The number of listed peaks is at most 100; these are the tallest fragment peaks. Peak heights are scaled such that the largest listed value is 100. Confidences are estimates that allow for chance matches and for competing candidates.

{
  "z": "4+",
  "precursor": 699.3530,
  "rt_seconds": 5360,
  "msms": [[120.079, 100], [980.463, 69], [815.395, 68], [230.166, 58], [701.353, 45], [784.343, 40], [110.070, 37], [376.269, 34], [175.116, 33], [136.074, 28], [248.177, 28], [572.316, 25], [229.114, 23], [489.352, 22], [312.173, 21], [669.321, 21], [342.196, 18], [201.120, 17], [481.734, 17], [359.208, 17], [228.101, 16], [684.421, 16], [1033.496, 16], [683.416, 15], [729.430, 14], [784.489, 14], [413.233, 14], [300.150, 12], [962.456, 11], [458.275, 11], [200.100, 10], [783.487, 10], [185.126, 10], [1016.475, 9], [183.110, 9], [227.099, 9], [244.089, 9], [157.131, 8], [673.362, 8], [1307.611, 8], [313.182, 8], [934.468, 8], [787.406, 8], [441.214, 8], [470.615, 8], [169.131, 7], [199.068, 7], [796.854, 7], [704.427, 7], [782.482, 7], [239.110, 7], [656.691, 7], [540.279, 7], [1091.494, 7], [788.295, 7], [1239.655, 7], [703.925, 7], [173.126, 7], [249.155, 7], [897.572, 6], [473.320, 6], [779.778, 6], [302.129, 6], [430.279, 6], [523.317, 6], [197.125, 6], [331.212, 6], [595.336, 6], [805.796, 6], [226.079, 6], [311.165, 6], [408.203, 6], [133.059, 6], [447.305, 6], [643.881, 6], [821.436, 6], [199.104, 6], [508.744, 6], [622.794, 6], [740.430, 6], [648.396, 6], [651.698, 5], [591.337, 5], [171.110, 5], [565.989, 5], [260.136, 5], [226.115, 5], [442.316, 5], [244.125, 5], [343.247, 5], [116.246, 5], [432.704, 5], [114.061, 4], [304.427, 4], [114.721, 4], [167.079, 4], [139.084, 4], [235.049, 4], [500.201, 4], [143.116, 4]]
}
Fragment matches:
  175.116 y1 +R
  312.173 y2 +H
  441.214 y3 +E
  540.279 y4 +V
  669.321 y5 +E
  784.343 y6 +N[Deamidated]
  980.463 y8 +PV
  1307.611 y11 +AQQ
  359.208 b1 +[TMT6plex]-E
  458.275 b2 +V
  572.316 b3 +N
  701.353 b4 +E
  815.395 b5 +N
  1033.496 b7 +FA
  962.456 y8-H2O
  481.734 y8-H2O++
  1091.494 y9-NH3
  1016.475 b7-NH3
  331.212 a1
  430.279 a2
  673.362 a4
  787.406 a5
  157.131 internal AI-CO
  169.131 internal PV-CO
  185.126 internal AI
  197.125 internal PV
  200.100 internal AQ
  201.120 internal ID-CO
  226.079 internal NE-H2O
  226.115 internal QP
  229.114 internal ID
  244.089 internal NE
  300.150 internal AID
  313.182 internal IAQ
  342.196 internal IDL
  413.233 internal AIDL
  110.070 immonium H
  120.079 immonium F
  230.166 cleaved tag
Top candidate: [TMT6plex]-EVNENFAIDLIAQQPVN[Deamidated]EVEHR
Confidence: confident
Other possibilities: n/a
PTMs: a TMT 6/10/11-plex tag on the N-terminus and deamidation on N17
Monoisotopic mass: 2793.4136 Da
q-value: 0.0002
Protein's organism: Mus musculus
Order not shown by the fragments: F6-A7, I8-I11, A12-Q14, P15-V16

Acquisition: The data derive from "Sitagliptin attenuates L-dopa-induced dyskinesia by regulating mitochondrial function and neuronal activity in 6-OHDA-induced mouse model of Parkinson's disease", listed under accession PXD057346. The biological source of the sample is Mus musculus. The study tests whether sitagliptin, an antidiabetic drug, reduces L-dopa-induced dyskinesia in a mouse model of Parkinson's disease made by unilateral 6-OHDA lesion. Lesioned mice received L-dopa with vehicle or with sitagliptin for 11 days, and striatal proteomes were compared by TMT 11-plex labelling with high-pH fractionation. Recorded for this sample: run type: fraction series; material: striatum; mixed conditions: vehicle + L-dopa and sitagliptin + L-dopa; fraction: fraction 07. The proteins were cleaved with trypsin. MS instrument: Orbitrap Exploris 240 | fragmentation: HCD.